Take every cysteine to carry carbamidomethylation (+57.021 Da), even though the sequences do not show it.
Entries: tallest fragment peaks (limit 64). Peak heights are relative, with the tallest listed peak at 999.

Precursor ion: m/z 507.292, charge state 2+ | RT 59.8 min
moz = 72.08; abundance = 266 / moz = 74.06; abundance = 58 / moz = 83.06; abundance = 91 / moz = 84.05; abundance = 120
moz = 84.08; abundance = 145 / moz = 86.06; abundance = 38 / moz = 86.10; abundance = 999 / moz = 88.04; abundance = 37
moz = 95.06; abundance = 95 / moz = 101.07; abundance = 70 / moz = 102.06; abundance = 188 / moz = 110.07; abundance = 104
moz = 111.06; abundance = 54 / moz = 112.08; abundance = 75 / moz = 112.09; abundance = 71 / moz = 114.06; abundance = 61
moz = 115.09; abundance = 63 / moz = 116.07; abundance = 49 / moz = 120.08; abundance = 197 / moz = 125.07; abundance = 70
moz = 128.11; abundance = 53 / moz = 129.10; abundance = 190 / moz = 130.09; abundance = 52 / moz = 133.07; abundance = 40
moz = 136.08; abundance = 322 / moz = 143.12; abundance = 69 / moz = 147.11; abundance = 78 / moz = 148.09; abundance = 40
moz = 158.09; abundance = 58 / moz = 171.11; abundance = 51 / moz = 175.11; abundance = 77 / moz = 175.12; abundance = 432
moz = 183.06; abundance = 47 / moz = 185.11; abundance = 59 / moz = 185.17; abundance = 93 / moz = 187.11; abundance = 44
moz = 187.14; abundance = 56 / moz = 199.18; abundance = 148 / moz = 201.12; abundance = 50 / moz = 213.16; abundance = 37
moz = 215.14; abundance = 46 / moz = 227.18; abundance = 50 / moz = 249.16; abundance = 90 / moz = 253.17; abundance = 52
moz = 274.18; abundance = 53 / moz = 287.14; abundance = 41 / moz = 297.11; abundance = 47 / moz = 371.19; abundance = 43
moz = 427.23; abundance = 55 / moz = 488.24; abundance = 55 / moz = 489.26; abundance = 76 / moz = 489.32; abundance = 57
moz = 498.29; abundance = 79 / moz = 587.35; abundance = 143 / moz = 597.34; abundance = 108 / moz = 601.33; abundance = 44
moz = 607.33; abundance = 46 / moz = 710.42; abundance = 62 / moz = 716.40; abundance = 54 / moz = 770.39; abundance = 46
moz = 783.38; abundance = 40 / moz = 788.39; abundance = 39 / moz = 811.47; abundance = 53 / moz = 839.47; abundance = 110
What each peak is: 175.12 -> y(1) +R, 587.35 -> y(5), 716.40 -> y(6) +E, 185.11 -> b(1) +[Formyl]-R, 427.23 -> b(3) +IE, 597.34 -> b(5) +GL, 710.42 -> b(6) +I, 839.47 -> b(7) +E, 158.09 -> y(1)-NH3, 287.14 -> y(2)-NH3, 811.47 -> y(7)-H2O, 498.29 -> p-H2O^2, 84.05 -> E-H2O immonium, 86.10 -> L/I immonium, 102.06 -> E immonium, 112.09 -> R-NH3 immonium
Best match: [Formyl]-RIEGLIER - leaning
Precursor neutral mass: 1012.569 Da

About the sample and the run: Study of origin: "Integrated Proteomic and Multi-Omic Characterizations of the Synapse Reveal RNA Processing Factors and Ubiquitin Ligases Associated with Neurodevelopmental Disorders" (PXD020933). Species listed for the study: Homo sapiens and Mus musculus. Experimental condition: material: cortex; genotype: wild type; treatment: immunoprecipitation with anti-CUL3; time: adult; extract: immunoprecipitate. Protein cleavage by trypsin. MS/MS on Q Exactive, fragmentation by HCD.